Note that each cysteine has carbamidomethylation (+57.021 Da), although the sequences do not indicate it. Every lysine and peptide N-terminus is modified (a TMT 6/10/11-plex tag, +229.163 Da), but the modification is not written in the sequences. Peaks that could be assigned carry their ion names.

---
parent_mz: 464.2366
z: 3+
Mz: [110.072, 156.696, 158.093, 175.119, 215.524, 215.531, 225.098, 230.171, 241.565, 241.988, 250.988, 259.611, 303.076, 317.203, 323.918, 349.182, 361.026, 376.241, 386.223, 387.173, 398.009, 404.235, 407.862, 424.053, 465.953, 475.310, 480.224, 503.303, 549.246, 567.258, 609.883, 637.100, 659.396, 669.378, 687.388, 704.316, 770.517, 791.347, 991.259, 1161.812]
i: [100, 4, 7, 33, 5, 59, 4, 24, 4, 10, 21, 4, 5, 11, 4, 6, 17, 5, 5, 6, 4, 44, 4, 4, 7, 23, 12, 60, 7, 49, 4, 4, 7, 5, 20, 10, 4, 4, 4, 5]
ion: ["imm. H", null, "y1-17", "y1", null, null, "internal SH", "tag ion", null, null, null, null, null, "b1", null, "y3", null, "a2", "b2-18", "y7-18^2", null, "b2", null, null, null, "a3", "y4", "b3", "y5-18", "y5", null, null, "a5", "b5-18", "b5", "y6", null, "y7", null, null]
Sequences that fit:
- SSVPSHSMSSR | 99%
Modified residues: only the fixed ones; Molecular formula: C53[13C]4H96N17[15N]O20S; Precursor error: +0.4 ppm; Intensity explained: 72%

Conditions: Sampled organism(s): Homo sapiens. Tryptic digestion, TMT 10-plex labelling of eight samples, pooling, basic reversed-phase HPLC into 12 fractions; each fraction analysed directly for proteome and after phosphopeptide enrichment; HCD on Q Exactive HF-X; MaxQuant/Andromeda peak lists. Experimental condition: strain: iPSC line with NKX2-1 GFP and SFTPC tdTomato reporters; material: iPSC-derived alveolar epithelial type 2 cells; genotype: doxycycline-inducible KRAS G12D in AAVS1; extract: whole proteome; tmt mix: doxycycline vs vehicle. Enzymatic digestion was performed using trypsin. Spectra from Q Exactive HF-X. Charge deconvolution was applied to those fragments whose charge was readable.